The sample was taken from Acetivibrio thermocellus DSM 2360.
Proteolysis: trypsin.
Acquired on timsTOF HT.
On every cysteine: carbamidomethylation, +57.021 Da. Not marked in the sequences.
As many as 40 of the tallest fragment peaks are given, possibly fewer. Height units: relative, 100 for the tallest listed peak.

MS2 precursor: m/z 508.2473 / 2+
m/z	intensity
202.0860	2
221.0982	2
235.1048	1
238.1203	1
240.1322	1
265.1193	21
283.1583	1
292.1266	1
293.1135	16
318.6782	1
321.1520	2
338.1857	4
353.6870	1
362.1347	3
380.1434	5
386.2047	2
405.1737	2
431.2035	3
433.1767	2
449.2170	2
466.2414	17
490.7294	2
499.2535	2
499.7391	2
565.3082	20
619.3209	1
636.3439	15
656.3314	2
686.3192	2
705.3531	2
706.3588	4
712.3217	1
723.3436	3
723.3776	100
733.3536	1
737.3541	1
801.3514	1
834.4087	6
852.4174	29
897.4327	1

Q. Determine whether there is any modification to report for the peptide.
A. No modification to report.

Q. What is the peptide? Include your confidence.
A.
1. YESAVQYR (0.99)

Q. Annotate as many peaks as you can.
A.
723.38 → y6
852.42 → y7
265.12 → a2
565.31 → y4
466.24 → y3
293.11 → b2
636.34 → y5
834.41 → y7-H2O
380.14 → b3
706.36 → y6-NH3
338.19 → y2
362.13 → b3-H2O
386.20 → internal SAVQ
433.18 → b4-H2O
449.22 → y3-NH3
499.74 → precursor-NH3^2
321.15 → y2-NH3
292.13 → internal QY
318.68 → y5^2
619.32 → y5-NH3
283.16 → y4^2

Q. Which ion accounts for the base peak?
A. Ion y6 is the peak at m/z 723.3776: the last 6 residues (SAVQYR), charge 1+.

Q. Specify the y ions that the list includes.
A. y2, y3, y4, y5, y6 and y7.

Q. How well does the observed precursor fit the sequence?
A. Against the calculated m/z of 508.2458, the error is +2.9 ppm.

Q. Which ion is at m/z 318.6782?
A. Ion: y5^2. m/z: 318.6782. Corresponds to the last 5 residues (AVQYR), charge 2+.